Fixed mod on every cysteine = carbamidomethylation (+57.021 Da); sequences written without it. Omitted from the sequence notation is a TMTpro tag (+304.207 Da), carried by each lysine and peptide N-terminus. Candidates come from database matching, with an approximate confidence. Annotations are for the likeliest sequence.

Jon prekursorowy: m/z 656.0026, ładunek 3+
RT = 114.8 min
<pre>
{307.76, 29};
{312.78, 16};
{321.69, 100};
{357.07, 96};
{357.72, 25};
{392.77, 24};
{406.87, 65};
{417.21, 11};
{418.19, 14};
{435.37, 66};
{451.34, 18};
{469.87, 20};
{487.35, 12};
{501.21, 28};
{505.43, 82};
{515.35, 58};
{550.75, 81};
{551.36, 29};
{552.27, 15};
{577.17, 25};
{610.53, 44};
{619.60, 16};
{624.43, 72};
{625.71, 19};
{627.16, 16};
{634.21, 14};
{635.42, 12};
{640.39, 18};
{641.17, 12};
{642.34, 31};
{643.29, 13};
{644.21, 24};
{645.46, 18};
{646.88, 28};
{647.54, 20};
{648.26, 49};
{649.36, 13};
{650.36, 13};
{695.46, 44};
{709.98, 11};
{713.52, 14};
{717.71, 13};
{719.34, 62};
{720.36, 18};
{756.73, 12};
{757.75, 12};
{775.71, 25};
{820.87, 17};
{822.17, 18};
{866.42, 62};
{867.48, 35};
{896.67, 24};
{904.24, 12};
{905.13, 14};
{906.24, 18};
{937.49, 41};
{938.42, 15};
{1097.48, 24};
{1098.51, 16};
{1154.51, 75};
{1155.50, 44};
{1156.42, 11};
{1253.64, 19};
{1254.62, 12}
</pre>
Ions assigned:
417.21 → y3
577.17 → y4
648.26 → y5
719.34 → y6
866.42 → y7
937.49 → y8
1097.48 → y9
1154.51 → y10
1253.64 → y11
627.16 → y11^2
418.19 → b1
505.43 → b2
642.34 → b3
321.69 → b3^2
713.52 → b4
357.07 → b4^2
406.87 → b5^2
435.37 → b6^2
515.35 → b7^2
550.75 → b8^2
775.71 → b12^2
896.67 → b14^2
487.35 → b2-H2O
624.43 → b9^2 or b3-H2O
695.46 → b11^2 or b4-H2O
643.29 → b3 isotope
649.36 → y5 isotope
720.36 → y6 isotope
867.48 → y7 isotope
938.42 → y8 isotope
1098.51 → y9 isotope
1155.50 → y10 isotope
1254.62 → y11 isotope
ID: LSHAVGCAFAACLER [0.99]
Modified residues: only the fixed ones
Molecular formula: C78[13C]7H137N23[15N]2O24S2
Monoisotopic mass: 1964.9885 Da
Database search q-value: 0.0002
Precursor neutral mass: 1964.986 Da
Stretches of unproven order: L13-E14

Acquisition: Taxon: Homo sapiens. Digestion protease: trypsin. Measured on Orbitrap Fusion (CID). Low-resolution MS/MS; allow 0.5 m/z on fragment masses.